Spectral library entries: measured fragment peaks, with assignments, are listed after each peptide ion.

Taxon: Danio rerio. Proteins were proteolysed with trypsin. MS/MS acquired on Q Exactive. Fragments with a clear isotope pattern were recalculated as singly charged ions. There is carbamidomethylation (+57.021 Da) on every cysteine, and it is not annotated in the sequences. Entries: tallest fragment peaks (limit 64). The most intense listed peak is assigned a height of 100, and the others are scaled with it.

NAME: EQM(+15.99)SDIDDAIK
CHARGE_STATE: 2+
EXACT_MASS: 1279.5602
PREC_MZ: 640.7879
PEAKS
peak 876.431 / 100 y8
peak 240.098 / 96 b2-18
peak 147.113 / 89 y1
peak 561.286 / 64 y5
peak 129.066 / 58
peak 387.132 / 57 b3-18
peak 674.372 / 53 y6
peak 959.463 / 48 y9-64
peak 129.102 / 43 y1-18
peak 130.086 / 42 y1-17
peak 446.261 / 34 y4
peak 789.400 / 33 y7
peak 1023.467 / 33 y9
peak 222.087 / 31
peak 187.144 / 30
peak 143.118 / 29
peak 858.423 / 28 y8-18
peak 212.103 / 26
peak 258.108 / 25 b2
peak 260.196 / 25 y2
peak 102.055 / 24 a1
peak 331.235 / 23 y3
peak 669.387 / 23
peak 147.076 / 23
peak 370.105 / 20
peak 1005.445 / 19 y9-18
peak 898.459 / 18
peak 1066.485 / 17
peak 171.112 / 17
peak 324.119 / 16
peak 302.098 / 16 int(DDA)
peak 110.071 / 15
peak 1024.452 / 14
peak 790.392 / 14
peak 278.113 / 14
peak 295.139 / 12
peak 241.082 / 12 b2-17
peak 589.188 / 12 b5-18
peak 120.081 / 12
peak 195.077 / 12
peak 213.033 / 12
peak 617.240 / 12
peak 166.053 / 11
peak 175.119 / 11
peak 415.183 / 10 int(IDDA)
peak 572.168 / 10
peak 591.263 / 10
peak 554.151 / 9
peak 201.123 / 9 int(DI-28)
peak 235.075 / 9 int(M(+15.99)S)
peak 350.101 / 9 int(M(+15.99)SD)
peak 323.135 / 9
peak 341.145 / 9 b3-64
peak 223.071 / 8
peak 167.081 / 8
peak 157.134 / 8
peak 101.072 / 8 imm(Q)
peak 213.088 / 7
peak 528.192 / 7
peak 530.207 / 7
peak 136.075 / 7
peak 229.118 / 7 int(DI)
peak 294.148 / 6
peak 599.227 / 6
Est. probability: 99%

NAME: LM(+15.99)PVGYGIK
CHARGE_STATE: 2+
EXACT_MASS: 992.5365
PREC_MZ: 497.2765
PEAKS
peak 180.102 / 100
peak 733.423 / 73 y7
peak 777.423 / 45
peak 120.081 / 19
peak 129.102 / 16 y1-18
peak 537.304 / 13 y5
peak 169.133 / 13
peak 680.373 / 12
peak 136.076 / 12 imm(Y)
peak 189.087 / 11
peak 474.232 / 11 int(PVGYG)
peak 261.126 / 9 b2
peak 147.113 / 8 y1
peak 175.119 / 8
peak 715.405 / 7
peak 173.128 / 7
peak 380.210 / 7
peak 244.099 / 7
peak 197.129 / 6 b2-64
peak 391.197 / 5 int(GYGI)
peak 187.144 / 5
peak 155.082 / 5
peak 217.082 / 5
peak 201.123 / 4
peak 110.072 / 4
peak 363.203 / 4
peak 880.478 / 4
peak 465.276 / 4 precursor-64(2+)
peak 522.302 / 4
peak 253.129 / 4
peak 317.217 / 4 y3
peak 559.325 / 4
peak 254.150 / 4 int(PVG)
peak 130.086 / 3 y1-17
peak 127.086 / 3
peak 636.364 / 3 y6
peak 249.123 / 3
peak 256.129 / 3
peak 154.050 / 3
peak 972.436 / 3
peak 409.223 / 3
peak 102.056 / 3
peak 480.280 / 3 y4
peak 408.734 / 3
peak 623.350 / 3
peak 278.114 / 3 int(GYG)
peak 143.118 / 3
peak 587.318 / 2 int(PVGYGI)
peak 361.199 / 2
peak 971.439 / 2
peak 215.139 / 2
peak 662.362 / 2
peak 101.071 / 2
peak 605.338 / 2
peak 171.077 / 2
peak 644.338 / 2
peak 292.170 / 2
peak 387.201 / 2
peak 260.197 / 2 y2
peak 707.385 / 1
peak 126.055 / 1
peak 550.773 / 1
peak 173.091 / 1
peak 379.158 / 1
Est. probability: 99%

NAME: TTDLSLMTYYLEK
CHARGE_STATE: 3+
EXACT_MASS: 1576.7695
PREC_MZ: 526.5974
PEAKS
peak 136.076 / 100 imm(Y)
peak 104.053 / 72 imm(M)
peak 816.411 / 55 y6
peak 120.081 / 49
peak 130.086 / 41 y1-17
peak 201.123 / 40 int(LS)
peak 552.303 / 37 y4
peak 133.086 / 35
peak 147.113 / 33 y1
peak 276.154 / 30 y2
peak 715.366 / 30 y5
peak 258.145 / 29 y2-18
peak 129.102 / 28 y1-18
peak 389.239 / 27 y3
peak 366.167 / 24
peak 323.125 / 24
peak 298.138 / 23 int(DLS-18)
peak 300.117 / 23 b3-18
peak 265.118 / 22 int(TY)
peak 237.123 / 20 int(TY-28)
peak 102.092 / 19
peak 789.443 / 19
peak 428.178 / 19 int(TYY)
peak 318.130 / 18 b3
peak 144.077 / 17
peak 500.234 / 17 b5-18
peak 243.159 / 17
peak 929.438 / 16 y7-18
peak 177.113 / 16
peak 877.495 / 16
peak 482.221 / 16
peak 745.418 / 16
peak 175.106 / 15 a2
peak 166.089 / 15
peak 203.102 / 14 b2
peak 102.055 / 14 imm(E)
peak 947.448 / 13 y7
peak 229.118 / 13 int(DL)
peak 833.469 / 13
peak 173.128 / 12 int(LS-28)
peak 327.134 / 11 int(YY)
peak 215.139 / 11
peak 217.081 / 11 int(TD)
peak 249.159 / 11
peak 296.054 / 11
peak 185.092 / 11 b2-18
peak 243.095 / 10
peak 187.144 / 10
peak 228.134 / 10
peak 110.071 / 10
peak 921.524 / 9
peak 159.076 / 9
peak 157.097 / 9
peak 504.240 / 9
peak 613.322 / 8 b6-18
peak 701.396 / 8
peak 316.151 / 8 int(DLS)
peak 197.128 / 8
peak 141.066 / 8
peak 175.121 / 8
peak 183.112 / 7 int(LS-18)
peak 518.248 / 7 b5
peak 183.149 / 7
peak 207.112 / 7
Est. probability: 99%

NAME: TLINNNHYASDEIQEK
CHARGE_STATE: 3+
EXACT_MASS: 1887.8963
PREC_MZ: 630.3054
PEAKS
peak 187.144 / 100 a2
peak 1674.770 / 43 y14
peak 215.139 / 32 b2
peak 1243.527 / 25
peak 1179.525 / 20
peak 147.113 / 17 y1
peak 101.071 / 15 imm(Q)
peak 136.076 / 13 imm(Y)
peak 129.102 / 12 y1-18
peak 1657.739 / 10 y14-17
peak 781.345 / 10 y13(2+)
peak 919.433 / 10 y8
peak 1082.506 / 9 y9
peak 110.071 / 8 imm(H)
peak 387.187 / 8 y3-17
peak 172.108 / 8
peak 155.082 / 8
peak 120.081 / 8
peak 102.055 / 8 imm(E)
peak 1158.469 / 7
peak 862.366 / 7
peak 130.086 / 7 y1-17
peak 1544.653 / 7 y13-17
peak 201.086 / 7
peak 404.214 / 7 y3
peak 1062.441 / 6
peak 848.394 / 6 y7
peak 258.144 / 6 y2-18
peak 998.447 / 6
peak 166.053 / 6
peak 276.154 / 6 y2
peak 182.092 / 5
peak 175.119 / 5
peak 733.316 / 5
peak 294.181 / 5
peak 1563.687 / 5
peak 143.119 / 5
peak 991.402 / 4
peak 200.102 / 4
peak 230.113 / 4 int(QE-28)
peak 386.203 / 4 y3-18
peak 1447.625 / 4
peak 798.362 / 4
peak 517.297 / 4 y4
peak 173.092 / 4
peak 142.122 / 4
peak 199.180 / 4
peak 154.097 / 3
peak 756.337 / 3
peak 764.319 / 3
peak 565.282 / 3
peak 1271.543 / 3
peak 254.114 / 3
peak 844.355 / 3
peak 786.829 / 3
peak 455.201 / 3
peak 1219.566 / 3 y10
peak 226.119 / 2
peak 973.386 / 2
peak 228.133 / 2 int(IN)
peak 586.328 / 2
peak 258.109 / 2 int(QE)
peak 271.141 / 2
peak 195.077 / 2
Est. probability: 99%